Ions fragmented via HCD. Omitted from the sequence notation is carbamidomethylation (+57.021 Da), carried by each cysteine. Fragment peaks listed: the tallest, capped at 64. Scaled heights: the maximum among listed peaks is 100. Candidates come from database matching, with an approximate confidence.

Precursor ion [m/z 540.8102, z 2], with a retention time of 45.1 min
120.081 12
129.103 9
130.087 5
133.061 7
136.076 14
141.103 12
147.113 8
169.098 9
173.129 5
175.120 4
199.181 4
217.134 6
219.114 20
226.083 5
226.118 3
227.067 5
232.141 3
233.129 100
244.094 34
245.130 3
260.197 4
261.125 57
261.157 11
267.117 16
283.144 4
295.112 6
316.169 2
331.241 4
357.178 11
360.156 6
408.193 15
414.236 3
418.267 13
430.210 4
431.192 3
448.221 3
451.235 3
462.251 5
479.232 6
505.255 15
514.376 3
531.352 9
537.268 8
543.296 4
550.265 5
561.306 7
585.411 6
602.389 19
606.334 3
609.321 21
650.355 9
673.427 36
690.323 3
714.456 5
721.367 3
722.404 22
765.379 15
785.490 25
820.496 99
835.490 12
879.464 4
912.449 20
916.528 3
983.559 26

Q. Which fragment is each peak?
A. 233.129: a2, 820.496: y8, 261.125: b2, 673.427: y7, 983.559: y9, 219.114: internal-FA, 602.389: y6, 408.193: b3, 136.076: Imm-Y, 418.267: y4, 120.081: Imm-F, 129.103: y1-18, 531.352: y5, 147.113: y1, 479.232: b4, 130.087: y1-17, 550.265: b5, 260.197: y2, 451.235: a4

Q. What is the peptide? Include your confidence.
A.
1) PYFAAISALK | very high, 99%